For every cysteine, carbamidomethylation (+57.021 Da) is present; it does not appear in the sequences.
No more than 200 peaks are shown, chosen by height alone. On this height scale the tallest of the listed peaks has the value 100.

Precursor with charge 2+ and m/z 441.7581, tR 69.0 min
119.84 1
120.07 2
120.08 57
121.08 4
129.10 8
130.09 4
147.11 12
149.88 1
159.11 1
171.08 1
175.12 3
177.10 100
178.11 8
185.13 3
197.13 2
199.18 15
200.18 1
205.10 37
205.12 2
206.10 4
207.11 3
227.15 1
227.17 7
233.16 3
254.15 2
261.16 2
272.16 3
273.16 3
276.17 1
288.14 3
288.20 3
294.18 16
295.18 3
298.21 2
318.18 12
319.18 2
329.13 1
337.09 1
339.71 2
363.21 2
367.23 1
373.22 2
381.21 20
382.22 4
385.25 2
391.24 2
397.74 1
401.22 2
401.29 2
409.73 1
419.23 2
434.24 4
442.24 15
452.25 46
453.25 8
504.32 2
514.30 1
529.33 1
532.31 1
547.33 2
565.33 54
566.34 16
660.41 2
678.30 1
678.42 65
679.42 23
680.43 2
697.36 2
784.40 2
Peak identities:
- 177.10: a2
- 678.42: y6
- 120.08: imm. F
- 565.33: y5
- 452.25: y4
- 205.10: b2
- 679.42: y6 isotope
- 381.21: y3
- 566.34: y5 isotope
- 294.18: y2
- 199.18: int(LI-CO)
- 318.18: b3
- 147.11: y1
- 129.10: y1-H2O
- 453.25: y4 isotope
- 178.11: a2 isotope
- 227.17: int(LI)
- 434.24: y4-H2O
- 130.09: y1-NH3
- 206.10: b2 isotope
- 382.22: y3 isotope
- 121.08: imm. F isotope
- 272.16: int(IAS)
- 185.13: int(IA)
- 233.16: int(FL-CO)
- 295.18: y2 isotope
- 254.15: int(IAS-H2O)
- 261.16: int(FL)
- 660.41: y6-H2O
- 419.23: int(IASF)
- 547.33: y5-H2O
- 339.71: y6++
- 298.21: int(LIA)
- 680.43: y6 2nd isotope
- 319.18: b3 isotope
- 363.21: y3-H2O
- 276.17: y2-H2O
- 200.18: int(LI-CO) isotope
Top candidate: GFLIASFK
Assignment confidence: almost certain
Backbone bonds with an ion: 6 of 7 | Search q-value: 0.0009 | Protein: V-type proton ATPase subunit a (Tcirg1, A0A8I5ZND3) | Residues: 196-203 | Taxon: Rattus norvegicus

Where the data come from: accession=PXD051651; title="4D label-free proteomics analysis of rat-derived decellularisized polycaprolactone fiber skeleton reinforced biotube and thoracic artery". The sample originates from Rattus norvegicus. The study profiles the proteins in two decellularized rat-derived scaffolds to judge their capacity to induce vascular regeneration as vascular grafts. It compares a decellularized polycaprolactone fiber skeleton reinforced biotube with decellularized thoracic artery using label-free proteomics. Sample conditions: material: decellularized polycaprolactone fiber reinforced biotube. Enzymatic digestion was performed using trypsin. Acquisition details: instrument Orbitrap Fusion, fragmentation HCD.